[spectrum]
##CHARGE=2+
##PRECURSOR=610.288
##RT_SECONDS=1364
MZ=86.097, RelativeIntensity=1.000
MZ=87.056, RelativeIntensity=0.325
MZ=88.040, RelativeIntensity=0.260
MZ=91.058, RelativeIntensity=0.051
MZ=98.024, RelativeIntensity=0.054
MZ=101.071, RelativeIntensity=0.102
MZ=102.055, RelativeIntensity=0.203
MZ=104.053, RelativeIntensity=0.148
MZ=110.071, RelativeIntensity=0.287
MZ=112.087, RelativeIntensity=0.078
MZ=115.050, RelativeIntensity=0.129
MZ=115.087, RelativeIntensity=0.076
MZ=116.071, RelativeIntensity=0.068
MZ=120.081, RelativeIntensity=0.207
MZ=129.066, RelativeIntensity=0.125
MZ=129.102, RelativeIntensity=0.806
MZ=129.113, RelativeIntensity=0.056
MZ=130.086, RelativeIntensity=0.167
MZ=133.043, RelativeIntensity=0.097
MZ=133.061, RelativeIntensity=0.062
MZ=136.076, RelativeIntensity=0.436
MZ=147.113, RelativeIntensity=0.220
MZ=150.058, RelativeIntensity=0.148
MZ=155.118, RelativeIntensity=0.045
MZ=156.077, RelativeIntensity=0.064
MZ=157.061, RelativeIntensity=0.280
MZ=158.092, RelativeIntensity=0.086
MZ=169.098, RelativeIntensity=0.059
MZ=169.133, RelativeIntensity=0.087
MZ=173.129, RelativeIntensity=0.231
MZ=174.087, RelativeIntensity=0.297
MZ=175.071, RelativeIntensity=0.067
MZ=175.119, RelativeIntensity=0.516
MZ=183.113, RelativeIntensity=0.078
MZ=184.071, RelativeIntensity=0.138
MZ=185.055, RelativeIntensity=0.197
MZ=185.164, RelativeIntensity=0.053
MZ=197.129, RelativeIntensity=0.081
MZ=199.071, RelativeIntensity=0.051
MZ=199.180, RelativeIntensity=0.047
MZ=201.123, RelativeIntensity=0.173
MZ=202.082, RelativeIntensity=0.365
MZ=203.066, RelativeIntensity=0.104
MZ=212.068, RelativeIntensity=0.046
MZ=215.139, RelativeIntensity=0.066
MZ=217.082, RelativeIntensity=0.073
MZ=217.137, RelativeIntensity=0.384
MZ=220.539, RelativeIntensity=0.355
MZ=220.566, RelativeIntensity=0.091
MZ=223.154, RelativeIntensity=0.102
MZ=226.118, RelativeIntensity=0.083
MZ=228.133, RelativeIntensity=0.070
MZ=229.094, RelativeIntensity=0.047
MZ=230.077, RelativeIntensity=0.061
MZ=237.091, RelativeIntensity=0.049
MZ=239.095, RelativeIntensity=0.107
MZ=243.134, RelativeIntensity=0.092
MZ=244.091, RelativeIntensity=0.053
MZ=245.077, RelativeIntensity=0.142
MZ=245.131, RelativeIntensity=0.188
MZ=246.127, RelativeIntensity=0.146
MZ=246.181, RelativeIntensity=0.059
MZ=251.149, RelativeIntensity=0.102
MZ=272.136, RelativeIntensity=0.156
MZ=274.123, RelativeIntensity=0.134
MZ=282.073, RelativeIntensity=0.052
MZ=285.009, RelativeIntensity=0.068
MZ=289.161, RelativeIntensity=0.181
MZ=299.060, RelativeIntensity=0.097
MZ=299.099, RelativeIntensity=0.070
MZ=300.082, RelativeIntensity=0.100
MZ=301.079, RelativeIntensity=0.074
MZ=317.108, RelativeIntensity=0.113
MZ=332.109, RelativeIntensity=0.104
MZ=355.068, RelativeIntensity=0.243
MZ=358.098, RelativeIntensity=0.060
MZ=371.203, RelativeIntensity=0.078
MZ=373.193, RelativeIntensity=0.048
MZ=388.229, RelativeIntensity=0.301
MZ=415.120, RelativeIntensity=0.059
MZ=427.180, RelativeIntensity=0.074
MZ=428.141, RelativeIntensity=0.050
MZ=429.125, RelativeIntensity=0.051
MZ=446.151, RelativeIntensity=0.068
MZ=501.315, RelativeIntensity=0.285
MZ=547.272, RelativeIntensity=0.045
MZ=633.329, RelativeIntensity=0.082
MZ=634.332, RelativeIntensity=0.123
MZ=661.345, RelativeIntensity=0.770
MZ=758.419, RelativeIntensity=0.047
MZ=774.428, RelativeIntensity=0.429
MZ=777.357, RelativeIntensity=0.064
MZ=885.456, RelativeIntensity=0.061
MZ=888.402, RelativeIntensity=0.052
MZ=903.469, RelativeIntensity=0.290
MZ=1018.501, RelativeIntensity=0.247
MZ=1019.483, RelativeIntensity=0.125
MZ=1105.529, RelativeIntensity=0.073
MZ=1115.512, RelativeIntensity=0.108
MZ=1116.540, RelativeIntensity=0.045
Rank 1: NSDELC(cam)IVNR (near certain, 99%)
Elemental formula: C48H82N16O19S; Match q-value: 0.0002; Source protein: Dynamin N-terminal domain-containing protein (PF3D7_0821000, Q8IB44); Species: Plasmodium falciparum; Precursor neutral mass: 1218.561 Da
Peaks accounted for:
175.119,y1
289.161,y2
388.229,y3
501.315,y4
661.345,y5
774.428,y6
903.469,y7
1018.501,y8
1105.529,y9
202.082,b2
317.108,b3
446.151,b4
158.092,y1-NH3
272.136,y2-NH3
371.203,y3-NH3
885.456,y7-H2O
184.071,b2-H2O
185.055,b2-NH3
299.099,b3-H2O
300.082,b3-NH3
428.141,b4-H2O
429.125,b4-NH3
87.056,a1
174.087,a2
175.071,internal SD-CO
203.066,internal SD
215.139,internal EL-CO
217.082,internal DE-CO
243.134,internal EL
245.077,internal DE
246.127,internal LC(cam)-CO
274.123,internal LC(cam)
332.109,internal SDE
373.193,internal C(cam)IV
86.097,L/I immonium
88.040,D immonium
102.055,E immonium
112.087,R-NH3 immonium
129.113,R immonium
133.043,C(cam) immonium

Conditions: Sample: Plasmodium falciparum 3D7. Recorded for this sample: genotype: episomal PfRbx1-myc expression; treatment: Myc-Trap immunoprecipitation; extract: anti-Myc immunoprecipitate eluate. Digestion protease: trypsin. MS/MS on Q Exactive HF, fragmentation by HCD.